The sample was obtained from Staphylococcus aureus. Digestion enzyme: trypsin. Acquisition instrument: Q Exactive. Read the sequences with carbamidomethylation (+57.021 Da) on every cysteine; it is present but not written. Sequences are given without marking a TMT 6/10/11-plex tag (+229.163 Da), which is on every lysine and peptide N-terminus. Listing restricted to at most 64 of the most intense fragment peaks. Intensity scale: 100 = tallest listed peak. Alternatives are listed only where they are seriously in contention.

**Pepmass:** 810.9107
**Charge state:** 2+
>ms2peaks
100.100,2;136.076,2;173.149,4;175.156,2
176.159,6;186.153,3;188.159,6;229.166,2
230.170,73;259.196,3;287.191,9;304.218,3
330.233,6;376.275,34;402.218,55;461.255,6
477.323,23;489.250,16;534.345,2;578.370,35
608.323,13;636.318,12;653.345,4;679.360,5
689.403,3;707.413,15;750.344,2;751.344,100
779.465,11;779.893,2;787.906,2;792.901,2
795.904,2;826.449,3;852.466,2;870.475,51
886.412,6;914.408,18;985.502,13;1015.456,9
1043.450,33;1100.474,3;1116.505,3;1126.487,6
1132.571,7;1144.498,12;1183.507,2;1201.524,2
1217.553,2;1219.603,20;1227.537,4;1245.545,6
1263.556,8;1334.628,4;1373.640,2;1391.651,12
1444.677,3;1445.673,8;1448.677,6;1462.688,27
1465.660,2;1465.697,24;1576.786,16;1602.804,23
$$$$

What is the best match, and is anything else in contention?
GDSFDYETTK
Estimated confidence: 99%

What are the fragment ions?
* 751.344 = b5
* 230.170 = intact tag
* 402.218 = b2
* 870.475 = y5
* 578.370 = y3
* 376.275 = y1
* 1043.450 = b7
* 477.323 = y2
* 1219.603 = y8
* 914.408 = b6
* 489.250 = b3
* 707.413 = y4
* 985.502 = y6
* 608.323 = a4
* 636.318 = b4
* 1144.498 = b8
* 1015.456 = a7
* 287.191 = b1
* 1132.571 = y7
* 1245.545 = b9
* 461.255 = a3
* 1126.487 = b8-H2O
* 886.412 = a6
* 1334.628 = y9
* 1227.537 = b9-H2O
* 259.196 = a1
* 1116.505 = a8
* 689.403 = y4-H2O
* 136.076 = Imm-Y
* 852.466 = y5-H2O
* 1217.553 = a9

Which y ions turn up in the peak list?
y1, y2, y3, y4, y5, y6, y7, y8 and y9.